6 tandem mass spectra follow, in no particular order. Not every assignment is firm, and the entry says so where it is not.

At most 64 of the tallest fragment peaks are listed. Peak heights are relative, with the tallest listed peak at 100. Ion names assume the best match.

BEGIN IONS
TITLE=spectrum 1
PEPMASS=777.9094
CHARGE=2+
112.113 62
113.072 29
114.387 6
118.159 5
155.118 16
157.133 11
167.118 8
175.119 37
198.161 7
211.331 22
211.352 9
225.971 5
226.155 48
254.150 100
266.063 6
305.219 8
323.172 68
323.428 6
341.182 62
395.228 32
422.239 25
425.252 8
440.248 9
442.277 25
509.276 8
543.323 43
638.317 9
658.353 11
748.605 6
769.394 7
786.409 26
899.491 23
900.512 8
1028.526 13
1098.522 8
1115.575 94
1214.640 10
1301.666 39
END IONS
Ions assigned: no assignments
Proposed peptide: not identified
Observed mass: 1553.804 Da

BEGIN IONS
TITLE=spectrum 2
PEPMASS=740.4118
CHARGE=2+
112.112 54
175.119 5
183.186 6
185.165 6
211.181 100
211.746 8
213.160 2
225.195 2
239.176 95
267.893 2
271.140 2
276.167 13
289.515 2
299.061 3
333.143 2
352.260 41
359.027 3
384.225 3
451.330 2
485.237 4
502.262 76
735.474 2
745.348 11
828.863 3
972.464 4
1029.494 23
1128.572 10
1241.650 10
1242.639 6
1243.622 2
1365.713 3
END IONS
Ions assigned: no assignments
Proposed peptide: not identified
Observed mass: 1478.809 Da

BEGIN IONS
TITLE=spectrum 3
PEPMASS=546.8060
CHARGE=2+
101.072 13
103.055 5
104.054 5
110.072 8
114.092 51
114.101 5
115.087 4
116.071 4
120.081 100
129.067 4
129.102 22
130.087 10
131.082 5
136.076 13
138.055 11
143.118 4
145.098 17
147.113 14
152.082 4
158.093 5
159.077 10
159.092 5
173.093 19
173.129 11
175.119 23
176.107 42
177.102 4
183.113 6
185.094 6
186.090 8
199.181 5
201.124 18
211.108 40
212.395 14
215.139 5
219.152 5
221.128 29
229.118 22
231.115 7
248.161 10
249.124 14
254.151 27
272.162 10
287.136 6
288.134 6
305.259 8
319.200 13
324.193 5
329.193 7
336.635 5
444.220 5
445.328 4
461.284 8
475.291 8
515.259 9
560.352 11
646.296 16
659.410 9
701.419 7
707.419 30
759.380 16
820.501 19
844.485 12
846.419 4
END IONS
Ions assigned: 101.072 [Q immonium], 120.081 [F immonium], 129.102 [y1-H2O], 130.087 [y1-NH3], 147.113 [y1], 221.128 [a2], 231.115 [b2-H2O], 248.161 [y2], 249.124 [b2], 254.151 [int(VAT-H2O)], 272.162 [int(VAT)], 287.136 [int(TGQ)], 288.134 [b3-H2O], 319.200 [y3], 475.291 [y5], 659.410 [y7], 844.485 [y9]
Proposed peptide: FTGQIAGVATK (0.90)
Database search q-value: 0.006 | Protein's organism: Cupriavidus necator | Observed mass: 1091.597 Da

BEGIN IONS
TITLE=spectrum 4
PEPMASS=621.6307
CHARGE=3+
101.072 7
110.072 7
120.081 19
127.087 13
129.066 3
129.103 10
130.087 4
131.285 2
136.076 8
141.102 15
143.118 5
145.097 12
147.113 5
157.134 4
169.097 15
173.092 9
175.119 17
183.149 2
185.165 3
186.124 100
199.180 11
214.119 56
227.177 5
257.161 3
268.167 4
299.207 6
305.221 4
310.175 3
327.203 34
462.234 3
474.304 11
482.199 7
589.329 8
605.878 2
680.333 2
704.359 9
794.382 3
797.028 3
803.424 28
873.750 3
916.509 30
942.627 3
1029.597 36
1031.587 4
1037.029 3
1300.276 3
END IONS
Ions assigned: 101.072 [Q immonium], 110.072 [H immonium], 120.081 [F immonium], 175.119 [y1], 462.234 [y4], 482.199 [b5], 680.333 [y6], 794.382 [y7]
Proposed peptide: HGATDFQALQNAFDTAR (0.60)
Observed mass: 1861.870 Da

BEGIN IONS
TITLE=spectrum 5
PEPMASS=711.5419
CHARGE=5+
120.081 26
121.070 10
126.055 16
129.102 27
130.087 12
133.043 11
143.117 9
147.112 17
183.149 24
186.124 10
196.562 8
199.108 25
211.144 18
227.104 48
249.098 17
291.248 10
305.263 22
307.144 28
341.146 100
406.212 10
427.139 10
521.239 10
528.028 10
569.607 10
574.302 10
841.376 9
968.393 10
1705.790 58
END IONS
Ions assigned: no assignments
Proposed peptide: no peptide assigned
Observed mass: 3552.673 Da

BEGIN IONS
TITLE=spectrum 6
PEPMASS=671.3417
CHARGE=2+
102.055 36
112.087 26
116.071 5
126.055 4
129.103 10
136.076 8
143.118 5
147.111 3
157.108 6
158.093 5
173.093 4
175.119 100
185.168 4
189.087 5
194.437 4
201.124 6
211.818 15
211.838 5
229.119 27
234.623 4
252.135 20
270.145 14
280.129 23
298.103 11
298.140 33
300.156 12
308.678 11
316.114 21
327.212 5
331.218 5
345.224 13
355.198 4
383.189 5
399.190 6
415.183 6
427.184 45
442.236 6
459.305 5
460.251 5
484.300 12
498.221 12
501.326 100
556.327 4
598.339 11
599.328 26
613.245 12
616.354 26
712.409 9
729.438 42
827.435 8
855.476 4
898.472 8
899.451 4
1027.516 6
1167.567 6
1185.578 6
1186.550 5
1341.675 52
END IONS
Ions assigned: 102.055 [E immonium], 112.087 [R-NH3 immonium], 158.093 [y1-NH3], 175.119 [y1], 712.409 [y6], 827.435 [y7], 898.472 [y8], 1027.516 [y9], 1167.567 [b11], 1185.578 [y11]
Proposed peptide: RASEADPTPLER (0.85)
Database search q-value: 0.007 | Protein's organism: Cupriavidus necator | Observed mass: 1340.669 Da

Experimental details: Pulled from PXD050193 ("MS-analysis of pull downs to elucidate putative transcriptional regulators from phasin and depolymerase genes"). organism=Cupriavidus necator H16. The proteins were cleaved with trypsin. Spectra from Q Exactive HF. Note that fragments of known charge are reported as if singly charged.